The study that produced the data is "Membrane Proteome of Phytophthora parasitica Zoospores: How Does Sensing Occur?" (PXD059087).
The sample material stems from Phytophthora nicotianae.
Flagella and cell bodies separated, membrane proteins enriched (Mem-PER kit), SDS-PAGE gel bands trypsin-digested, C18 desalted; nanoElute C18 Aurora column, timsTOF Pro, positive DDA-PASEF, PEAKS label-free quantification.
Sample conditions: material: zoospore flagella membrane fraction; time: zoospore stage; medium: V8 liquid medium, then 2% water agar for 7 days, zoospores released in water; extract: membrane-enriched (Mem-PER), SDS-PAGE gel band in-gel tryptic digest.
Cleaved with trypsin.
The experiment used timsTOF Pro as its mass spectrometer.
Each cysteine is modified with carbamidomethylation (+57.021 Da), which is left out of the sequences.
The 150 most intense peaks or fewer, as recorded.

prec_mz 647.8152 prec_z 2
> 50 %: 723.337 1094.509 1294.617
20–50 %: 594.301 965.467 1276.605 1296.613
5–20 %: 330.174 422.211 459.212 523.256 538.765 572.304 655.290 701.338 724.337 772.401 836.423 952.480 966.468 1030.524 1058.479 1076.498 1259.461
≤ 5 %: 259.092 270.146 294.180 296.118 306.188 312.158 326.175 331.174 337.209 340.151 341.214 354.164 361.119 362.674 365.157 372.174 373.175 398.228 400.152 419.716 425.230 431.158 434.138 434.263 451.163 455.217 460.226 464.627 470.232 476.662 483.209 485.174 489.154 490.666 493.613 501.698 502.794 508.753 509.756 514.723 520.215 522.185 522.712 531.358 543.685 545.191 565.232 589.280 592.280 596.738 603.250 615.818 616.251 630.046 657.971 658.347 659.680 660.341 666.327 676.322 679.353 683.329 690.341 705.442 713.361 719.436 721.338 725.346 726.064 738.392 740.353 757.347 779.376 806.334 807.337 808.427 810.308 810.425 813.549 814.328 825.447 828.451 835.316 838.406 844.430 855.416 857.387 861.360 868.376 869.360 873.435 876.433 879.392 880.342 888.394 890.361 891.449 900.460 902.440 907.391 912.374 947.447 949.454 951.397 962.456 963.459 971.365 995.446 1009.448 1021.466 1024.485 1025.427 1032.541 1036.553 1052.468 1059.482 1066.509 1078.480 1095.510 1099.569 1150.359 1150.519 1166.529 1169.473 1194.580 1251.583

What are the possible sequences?
TVEEIEATM(ox)QK
Confidence in the match: 99%

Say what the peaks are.
1094.509 y9, 723.337 y6, 965.467 y8, 594.301 y5, 836.423 y7, 572.304 b5, 724.337 y6 isotope, 330.174 b3, 1076.498 y9-H2O, 459.212 b4, 701.338 b6, 422.211 y3, 966.468 y8 isotope, 523.256 y4, 873.435 b8, 615.818 precursor-CH4SO++, 855.416 b8-H2O, 683.329 b6-H2O, 947.447 y8-H2O, 725.346 y6 2nd isotope, 1095.510 y9 isotope, 331.174 b3 isotope, 259.092 internal EE, 312.158 b3-H2O

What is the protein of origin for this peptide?
Xaa-Pro dipeptidase (L914_03469, W2NWY9), residues 542 to 552; the same sequence is also encoded elsewhere (other genes: 1).

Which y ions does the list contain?
y3, y4, y5, y6, y7, y8 and y9.

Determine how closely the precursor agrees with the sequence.
Theoretical m/z = 647.8134, thus error = +2.8 ppm.

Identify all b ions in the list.
b3, b4, b5, b6 and b8.